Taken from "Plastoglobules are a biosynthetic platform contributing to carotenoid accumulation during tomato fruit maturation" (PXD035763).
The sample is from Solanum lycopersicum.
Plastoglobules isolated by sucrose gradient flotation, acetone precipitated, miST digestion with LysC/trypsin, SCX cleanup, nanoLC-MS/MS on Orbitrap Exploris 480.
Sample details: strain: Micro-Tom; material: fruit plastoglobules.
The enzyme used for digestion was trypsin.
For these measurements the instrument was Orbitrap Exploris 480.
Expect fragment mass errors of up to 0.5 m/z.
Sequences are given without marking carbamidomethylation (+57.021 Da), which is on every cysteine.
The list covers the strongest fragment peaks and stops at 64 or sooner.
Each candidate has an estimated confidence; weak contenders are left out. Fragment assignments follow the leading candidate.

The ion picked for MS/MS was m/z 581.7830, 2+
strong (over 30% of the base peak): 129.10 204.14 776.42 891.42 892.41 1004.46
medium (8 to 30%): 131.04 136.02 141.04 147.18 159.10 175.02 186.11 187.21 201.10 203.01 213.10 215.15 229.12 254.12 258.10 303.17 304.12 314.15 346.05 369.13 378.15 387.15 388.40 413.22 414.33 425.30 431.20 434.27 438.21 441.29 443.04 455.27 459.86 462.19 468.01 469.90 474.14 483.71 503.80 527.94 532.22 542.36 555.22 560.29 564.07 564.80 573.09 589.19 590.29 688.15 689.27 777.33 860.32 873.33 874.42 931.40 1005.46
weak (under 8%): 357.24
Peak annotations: 147.18 = y1, 204.14 = y2, 303.17 = y3, 431.20 = y4, 560.29 = y5, 689.27 = y6, 776.42 = y7, 891.42 = y8, 1004.46 = y9, 159.10 = b2, 387.15 = b4, 474.14 = b5, 860.32 = b8, 129.10 = y1-H2O, 186.11 = y2-H2O, 413.22 = y4-H2O, 873.33 = y8-H2O, 141.04 = b2-H2O, 254.12 = b3-H2O, 369.13 = b4-H2O, 131.04 = a2, 777.33 = y7 M+1, 874.42 = y8-H2O M+1, 892.41 = y8 M+1, 1005.46 = y9 M+1
Top candidate: GTLDSEEQVGK
Confidence in the match: near certain
Close rivals: -
Chemical formula: C47H79N13O21
Calculated mass: 1161.5513 Da
Share of listed intensity explained: 62%
Cleavages seen: 9 of 10
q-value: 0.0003
From protein: Uncharacterized protein (LOC101247450, A0A3Q7HSI3)
Location: 103-113
Organism: Solanum lycopersicum
Observed mass: 1161.551 Da
Order taken from the database: G1-T2